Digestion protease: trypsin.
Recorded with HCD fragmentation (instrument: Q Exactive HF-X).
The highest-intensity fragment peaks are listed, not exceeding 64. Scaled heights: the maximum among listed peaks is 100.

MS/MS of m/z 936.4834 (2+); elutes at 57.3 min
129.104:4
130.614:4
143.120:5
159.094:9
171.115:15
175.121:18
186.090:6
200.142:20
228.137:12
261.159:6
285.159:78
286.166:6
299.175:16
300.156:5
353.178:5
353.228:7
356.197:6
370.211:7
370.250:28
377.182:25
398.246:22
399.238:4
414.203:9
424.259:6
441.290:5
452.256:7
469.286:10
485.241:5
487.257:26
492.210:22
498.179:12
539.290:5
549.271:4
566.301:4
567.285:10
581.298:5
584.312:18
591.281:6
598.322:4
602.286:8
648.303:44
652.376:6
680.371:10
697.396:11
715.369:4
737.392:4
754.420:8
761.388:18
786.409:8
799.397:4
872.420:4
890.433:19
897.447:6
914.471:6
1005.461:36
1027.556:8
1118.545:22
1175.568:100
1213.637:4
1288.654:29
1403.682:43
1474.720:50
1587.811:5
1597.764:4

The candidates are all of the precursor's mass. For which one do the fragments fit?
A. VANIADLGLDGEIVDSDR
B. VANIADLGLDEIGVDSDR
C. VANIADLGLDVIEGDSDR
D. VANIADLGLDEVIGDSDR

B, that is, VANIADLGLDEIGVDSDR.

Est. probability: 99%
What each peak is: y11 = 1175.568; b3 = 285.159; y14 = 1474.720; y6 = 648.303; y13 = 1403.682; y9 = 1005.461; y12 = 1288.654; a4 = 370.250; y3 = 377.182; b4 = 398.246; y10 = 1118.545; y4 = 492.210; internal-NI-CO = 200.142; y8 = 890.433; b6 = 584.312; y7 = 761.388; y1 = 175.121; internal-ANI = 299.175; b2 = 171.115; internal-NI = 228.137; b7 = 697.396; b6-NH3 = 567.285; b7-NH3 = 680.371; b5 = 469.286; internal-NIAD = 414.203; b8 = 754.420; b5-NH3 = 452.256; internal-ANIA = 370.211; internal-AN = 186.090; y5 = 591.281; a2 = 143.120; a5 = 441.290; y15 = 1587.811; b6-H2O = 566.301; y8-H2O = 872.420; b8-NH3 = 737.392
Looks chimeric with: AAETFQSVHIANEQAWLQAIDPENK (3+, m/z 937.47): y2 = 261.159; y4 = 487.257; y5 = 602.286; y6 = 715.369; y7 = 786.409; y8 = 914.471; y9 = 1027.556; y10 = 1213.637